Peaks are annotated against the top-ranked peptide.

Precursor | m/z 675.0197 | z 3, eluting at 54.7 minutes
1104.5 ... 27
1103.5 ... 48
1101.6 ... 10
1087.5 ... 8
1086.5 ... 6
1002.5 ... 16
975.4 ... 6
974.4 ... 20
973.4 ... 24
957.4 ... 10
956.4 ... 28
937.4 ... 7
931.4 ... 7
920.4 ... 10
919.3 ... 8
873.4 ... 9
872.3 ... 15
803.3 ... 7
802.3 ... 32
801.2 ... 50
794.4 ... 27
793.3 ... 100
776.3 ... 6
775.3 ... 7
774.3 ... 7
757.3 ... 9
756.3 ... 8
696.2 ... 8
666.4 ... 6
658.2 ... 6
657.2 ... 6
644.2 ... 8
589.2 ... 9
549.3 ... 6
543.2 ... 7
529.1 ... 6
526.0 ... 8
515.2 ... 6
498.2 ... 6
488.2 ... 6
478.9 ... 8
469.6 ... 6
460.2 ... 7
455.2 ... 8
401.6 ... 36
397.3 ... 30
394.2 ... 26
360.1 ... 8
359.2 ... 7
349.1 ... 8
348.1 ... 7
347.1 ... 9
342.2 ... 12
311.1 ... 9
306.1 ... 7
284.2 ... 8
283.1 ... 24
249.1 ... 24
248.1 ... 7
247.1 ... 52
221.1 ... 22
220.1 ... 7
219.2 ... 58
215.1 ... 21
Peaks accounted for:
* 215.1 = b2
* 347.1 = y3
* 401.6 = y7^2
* 589.2 = y5
* 644.2 = b7-NH3
* 756.3 = b8-H2O
* 757.3 = b8-NH3
* 774.3 = b8
* 801.2 = y7
* 802.3 = y7 13C
* 872.3 = y8
* 873.4 = y8 13C
* 937.4 = b9
* 956.4 = y9-NH3
* 957.4 = y9-NH3 13C
* 973.4 = y9
* 1086.5 = y10
ID: TLAGNGFLYLTAPDELAEK
Confidence in the match: very strong, 99%
Modified residues: none | Chemical formula: C92H143N21O30 | Precursor error: +3.1 ppm | Cleavages seen: 8 of 18 | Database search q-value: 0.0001 | Source protein: Major intracellular serine protease (isp, P11018) | Protein positions: 292-310 | Organism: Bacillus subtilis | Residues the ladder does not order: T1-L2, A3-L8, P13-D14, E15-L16, A17-K19

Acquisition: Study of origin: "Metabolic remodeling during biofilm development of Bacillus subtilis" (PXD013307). Species of origin: Bacillus subtilis subsp. subtilis NCIB 3610 = ATCC 6051 = DSM 10. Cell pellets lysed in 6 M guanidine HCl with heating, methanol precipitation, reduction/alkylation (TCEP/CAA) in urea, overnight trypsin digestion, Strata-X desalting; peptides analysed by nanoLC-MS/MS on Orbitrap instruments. The sample: strain: NCIB 3610; material: pellicle biofilm cells; time: 32 h. Protein digestion was performed with trypsin. How were the ions fragmented? By HCD. Fragment tolerance: 0.5 m/z.